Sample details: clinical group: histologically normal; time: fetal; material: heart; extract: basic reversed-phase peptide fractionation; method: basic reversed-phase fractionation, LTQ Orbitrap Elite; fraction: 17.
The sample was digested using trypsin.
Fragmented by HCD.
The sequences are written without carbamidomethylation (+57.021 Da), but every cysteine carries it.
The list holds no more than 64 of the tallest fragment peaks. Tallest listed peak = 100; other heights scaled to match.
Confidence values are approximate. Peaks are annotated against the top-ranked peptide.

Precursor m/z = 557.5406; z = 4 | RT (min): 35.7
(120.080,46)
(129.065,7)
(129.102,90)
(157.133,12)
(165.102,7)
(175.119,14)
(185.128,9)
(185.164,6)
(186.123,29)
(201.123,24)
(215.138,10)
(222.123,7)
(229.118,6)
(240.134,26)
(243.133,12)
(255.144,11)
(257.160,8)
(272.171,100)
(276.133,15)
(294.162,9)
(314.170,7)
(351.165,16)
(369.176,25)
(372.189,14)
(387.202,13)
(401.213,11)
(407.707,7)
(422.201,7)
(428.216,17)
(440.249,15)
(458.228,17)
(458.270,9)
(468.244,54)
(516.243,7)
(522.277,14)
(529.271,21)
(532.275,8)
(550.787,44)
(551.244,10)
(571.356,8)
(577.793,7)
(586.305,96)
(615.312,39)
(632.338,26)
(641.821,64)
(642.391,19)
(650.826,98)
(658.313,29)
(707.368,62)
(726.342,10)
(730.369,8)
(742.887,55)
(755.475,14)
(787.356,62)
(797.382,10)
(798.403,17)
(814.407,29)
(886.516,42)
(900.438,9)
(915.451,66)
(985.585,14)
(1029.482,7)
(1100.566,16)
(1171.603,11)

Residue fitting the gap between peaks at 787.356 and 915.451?
The peaks are 128.095 apart, matching lysine (K) with residue mass 128.095.

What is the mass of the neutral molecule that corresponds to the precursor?
It comes to 2226.133 Da, via (m/z − 1.00728) × 4.

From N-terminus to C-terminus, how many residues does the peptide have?
19 residues long.

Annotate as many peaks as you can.
120.080: immonium F
129.065: AG internal
157.133: AL-CO internal
175.119: y1
185.128: AL internal
186.123: GK internal
201.123: EV-CO internal
215.138: LE-CO internal
222.123: b2-H2O
229.118: EV internal
240.134: b2
243.133: LE internal
255.144: y2-NH3
257.160: AGK internal
272.171: y2
276.133: FQ internal
314.170: ALE internal
351.165: b3-H2O
369.176: b3
372.189: b6++
401.213: y3
407.707: b7++
440.249: a4
458.228: y7++
468.244: b4
522.277: y8++
529.271: y4
550.787: y9++
577.793: y10-NH3++
586.305: y10++
615.312: b5
641.821: y11-H2O++
650.826: y11++
658.313: y5
707.368: y12++
726.342: b6-NH3
742.887: y13++
787.356: y6
797.382: b7-NH3
798.403: y14-NH3++
814.407: b7
915.451: y7
1100.566: y9
1171.603: y10

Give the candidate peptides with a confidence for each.
  [Gln->pyro-Glu]-QKEVFQALEAGKKEEQEPR [high]

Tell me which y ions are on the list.
y1, y2, y3, y4, y5, y6, y7, y8, y9, y10, y11, y12 and y13.

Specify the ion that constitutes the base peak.
m/z 272.171 = y2; the last 2 residues (PR), charge 1+.

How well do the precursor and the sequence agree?
Calculation gives m/z 557.5393, hence an error of +2.3 ppm.